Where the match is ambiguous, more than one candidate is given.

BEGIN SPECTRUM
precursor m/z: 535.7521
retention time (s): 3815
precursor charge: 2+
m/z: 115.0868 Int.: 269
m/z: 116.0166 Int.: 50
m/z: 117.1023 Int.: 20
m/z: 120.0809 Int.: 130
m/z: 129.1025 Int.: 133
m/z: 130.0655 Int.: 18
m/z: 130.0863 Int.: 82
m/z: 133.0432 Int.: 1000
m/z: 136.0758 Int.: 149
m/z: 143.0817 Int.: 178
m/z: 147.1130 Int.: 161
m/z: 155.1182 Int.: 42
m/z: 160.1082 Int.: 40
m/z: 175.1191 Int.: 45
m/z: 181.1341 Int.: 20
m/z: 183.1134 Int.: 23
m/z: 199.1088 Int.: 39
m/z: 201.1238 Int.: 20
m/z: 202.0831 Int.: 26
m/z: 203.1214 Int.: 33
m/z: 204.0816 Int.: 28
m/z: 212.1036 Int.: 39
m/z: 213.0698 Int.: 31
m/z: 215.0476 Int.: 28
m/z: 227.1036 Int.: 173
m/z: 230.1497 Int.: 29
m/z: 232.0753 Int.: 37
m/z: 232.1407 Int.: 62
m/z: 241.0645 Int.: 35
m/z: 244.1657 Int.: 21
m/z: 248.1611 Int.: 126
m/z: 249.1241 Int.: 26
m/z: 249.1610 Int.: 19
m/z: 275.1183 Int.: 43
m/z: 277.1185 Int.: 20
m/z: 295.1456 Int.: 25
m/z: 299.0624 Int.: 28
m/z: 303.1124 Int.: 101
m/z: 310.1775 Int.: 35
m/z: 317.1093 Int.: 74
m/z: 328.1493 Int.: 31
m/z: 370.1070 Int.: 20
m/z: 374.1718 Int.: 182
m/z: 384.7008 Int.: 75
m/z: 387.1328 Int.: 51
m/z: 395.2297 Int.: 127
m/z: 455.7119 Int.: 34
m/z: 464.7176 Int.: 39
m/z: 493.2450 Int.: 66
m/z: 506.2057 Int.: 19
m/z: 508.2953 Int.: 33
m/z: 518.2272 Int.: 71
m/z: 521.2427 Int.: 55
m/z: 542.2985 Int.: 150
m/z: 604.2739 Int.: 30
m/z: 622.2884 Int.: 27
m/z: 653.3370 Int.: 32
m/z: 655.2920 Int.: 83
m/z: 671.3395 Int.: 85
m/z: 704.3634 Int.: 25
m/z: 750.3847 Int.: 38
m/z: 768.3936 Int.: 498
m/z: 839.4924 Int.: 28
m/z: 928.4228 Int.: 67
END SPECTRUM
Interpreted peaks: 147.1130: y1 +K, 248.1611: y2 +T, 395.2297: y3 +F, 542.2985: y4 +F, 671.3395: y5 +E, 768.3936: y6 +P, 384.7008: y6^2, 928.4228: y7 +C[Carbamidomethyl], 464.7176: y7^2, 143.0817: b2 +AA, 303.1124: b3 +C[Carbamidomethyl], 129.1025: y1-H2O, 130.0863: y1-NH3, 230.1497: y2-H2O, 750.3847: y6-H2O, 455.7119: y7-H2O^2, 115.0868: a2, 275.1183: a3, 199.1088: int PE-CO, 204.0816: int AC[Carbamidomethyl]-CO, 227.1036: int PE, 232.0753: int AC[Carbamidomethyl], 249.1241: int FT, 277.1185: int EF, 295.1456: int FF, 374.1718: int PEF, 387.1328: int C[Carbamidomethyl]PE, 521.2427: int PEFF, 622.2884: int PEFFT, 120.0809: F immonium, 133.0432: C(cam) immonium
ID: AAC[Carbamidomethyl]PEFFTK [high]
Formula: C49H71N11O14S
Monoisotopic mass: 1069.4903 Da
Error: -0.6 ppm
Intensity explained: 76%
Cleavages seen: 7 of 8
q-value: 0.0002
Protein match: Cellular retinaldehyde-binding protein (732889, Q1HQ95)
Location: 82-90
Organism: Bombyx mori
Residues the ladder does not order: none

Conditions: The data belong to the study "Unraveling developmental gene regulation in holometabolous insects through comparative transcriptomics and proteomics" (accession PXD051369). The sample analysed here came from Bombyx mori. Sample details: material: whole animal; time: egg, freshly laid (white); stage: egg. The peptides result from digestion with trypsin. Acquisition: HCD on Orbitrap Exploris 480.